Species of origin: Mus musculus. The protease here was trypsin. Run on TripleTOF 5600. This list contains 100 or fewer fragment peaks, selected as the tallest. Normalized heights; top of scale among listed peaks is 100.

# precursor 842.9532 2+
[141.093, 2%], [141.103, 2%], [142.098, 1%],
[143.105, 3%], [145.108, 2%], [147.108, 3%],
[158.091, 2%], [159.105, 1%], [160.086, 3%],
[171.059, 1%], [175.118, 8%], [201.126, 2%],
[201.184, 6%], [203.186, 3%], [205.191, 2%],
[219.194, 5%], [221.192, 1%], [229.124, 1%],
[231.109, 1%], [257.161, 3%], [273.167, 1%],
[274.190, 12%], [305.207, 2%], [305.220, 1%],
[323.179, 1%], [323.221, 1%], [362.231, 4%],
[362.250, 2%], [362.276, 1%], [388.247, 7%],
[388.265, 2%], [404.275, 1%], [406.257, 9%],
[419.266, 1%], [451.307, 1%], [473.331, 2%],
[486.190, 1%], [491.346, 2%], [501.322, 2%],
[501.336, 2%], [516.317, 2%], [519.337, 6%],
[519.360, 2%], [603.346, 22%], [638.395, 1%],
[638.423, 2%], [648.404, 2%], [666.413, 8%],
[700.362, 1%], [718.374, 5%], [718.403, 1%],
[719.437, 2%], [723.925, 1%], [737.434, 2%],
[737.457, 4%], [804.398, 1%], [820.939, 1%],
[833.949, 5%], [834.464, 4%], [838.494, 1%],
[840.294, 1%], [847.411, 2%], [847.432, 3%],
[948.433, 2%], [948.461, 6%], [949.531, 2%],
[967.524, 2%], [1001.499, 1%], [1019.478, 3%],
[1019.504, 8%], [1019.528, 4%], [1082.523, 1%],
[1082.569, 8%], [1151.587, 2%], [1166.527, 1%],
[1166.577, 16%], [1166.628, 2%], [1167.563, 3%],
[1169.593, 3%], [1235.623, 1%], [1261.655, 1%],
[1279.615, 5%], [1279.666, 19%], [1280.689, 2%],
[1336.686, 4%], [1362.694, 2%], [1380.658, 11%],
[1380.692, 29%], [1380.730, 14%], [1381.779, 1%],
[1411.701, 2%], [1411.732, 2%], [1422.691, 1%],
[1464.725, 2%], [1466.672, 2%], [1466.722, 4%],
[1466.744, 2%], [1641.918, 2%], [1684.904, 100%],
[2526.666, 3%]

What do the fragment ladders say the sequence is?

The 2+ precursor at m/z 842.9532 corresponds to a neutral mass of 1683.892 Da.

y ions: C-terminus first, starting mass water plus a proton (19.018):
y1 175.118: +156.100 = R
y2 274.190: +99.072 = V
y4 516.317: +242.127 = tentatively E + L/I, order unknown
y5 603.346: +87.029 = S
y6 718.374: +115.028 = D
y7 847.411: +129.037 = E
y8 948.461: +101.050 = T
y9 1019.504: +71.043 = A
y10 1166.577: +147.073 = F
y11 1279.666: +113.089 = L/I
What remains between the final y ion and the whole peptide (MH+)? 405.23 = T with the terminal +304.21

b fragments, read from the N-terminus, starting with one proton (1.007):
b1 406.257: +405.250 = T with the terminal +304.21
b2 519.337: +113.080 = L/I
b3 666.413: +147.076 = F
b4 737.457: +71.044 = A
b5 838.494: +101.037 = T
b6 967.524: +129.030 = E
b7 1082.569: +115.045 = D
b8 1169.593: +87.024 = S
b10 1411.732: +242.139 = tentatively E + L/I, order unknown
Between the last b ion and the whole peptide (MH+ - H2O): 255.16 = tentatively R + V, order unknown

What the steps support is [iTRAQ8plex]-TLFATEDS[242.139]VR; they leave the rest open. Leu and Ile weigh the same, so both are written L.

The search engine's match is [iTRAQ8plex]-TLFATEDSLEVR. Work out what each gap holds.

Gap 242.139 -> LE (242.127)
Its calculated mass is 1683.899 Da, and the precursor gives 1683.892.

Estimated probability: 99%
Fragment assignments:
mz,ion
1684.904,precursor
603.346,y5
1279.666,y11
1166.577,y10
274.190,y2
406.257,b1
1019.504,y9
175.118,y1
1082.569,b7
666.413,b3
519.337,b2
948.461,y8
833.949,precursor-H2O^2
718.374,y6
737.457,b4
1169.593,b8
257.161,y2-NH3
491.346,a2
1411.732,b10
847.411,y7
501.336,b2-H2O
967.524,b6
638.423,a3
158.091,y1-NH3
648.404,b3-H2O
516.317,y4
949.531,b6-H2O
719.437,b4-H2O
1151.587,b8-H2O
700.362,y6-H2O
838.494,b5
1261.655,y11-H2O
1001.499,y9-H2O